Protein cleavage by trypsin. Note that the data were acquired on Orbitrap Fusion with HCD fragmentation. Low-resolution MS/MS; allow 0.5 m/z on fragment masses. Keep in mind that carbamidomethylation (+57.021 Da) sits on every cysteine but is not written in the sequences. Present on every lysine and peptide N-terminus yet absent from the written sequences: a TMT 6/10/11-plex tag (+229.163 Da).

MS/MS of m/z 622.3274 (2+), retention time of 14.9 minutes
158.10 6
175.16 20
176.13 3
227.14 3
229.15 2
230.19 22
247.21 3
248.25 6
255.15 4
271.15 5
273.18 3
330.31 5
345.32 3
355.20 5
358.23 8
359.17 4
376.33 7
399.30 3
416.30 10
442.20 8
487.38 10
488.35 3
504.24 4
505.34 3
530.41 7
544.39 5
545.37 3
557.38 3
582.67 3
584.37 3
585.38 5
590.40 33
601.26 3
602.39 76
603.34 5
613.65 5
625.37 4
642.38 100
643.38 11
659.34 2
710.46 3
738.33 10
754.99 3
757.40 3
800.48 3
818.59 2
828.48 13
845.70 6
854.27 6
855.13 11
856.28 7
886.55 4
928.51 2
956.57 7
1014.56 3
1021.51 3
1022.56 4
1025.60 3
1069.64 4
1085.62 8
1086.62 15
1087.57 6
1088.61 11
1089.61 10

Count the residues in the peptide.
The peptide has 8 residues.

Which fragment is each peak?
175.16 = y1; 416.30 = y3; 273.18 = y4^2; 642.38 = y5; 757.40 = y6; 886.55 = y7; 358.23 = b1; 487.38 = b2; 602.39 = b3; 828.48 = b5; 956.57 = b6; 1069.64 = b7; 158.10 = y1-NH3; 271.15 = y2-NH3; 399.30 = y3-NH3; 625.37 = y5-NH3; 584.37 = b3-H2O; 585.38 = b3-NH3; 330.31 = a1; 800.48 = a5; 928.51 = a6; 488.35 = b2 13C; 603.34 = b3 13C; 643.38 = y5 13C

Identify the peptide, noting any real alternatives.
QEDPEQLR, 99%

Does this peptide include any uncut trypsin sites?
None.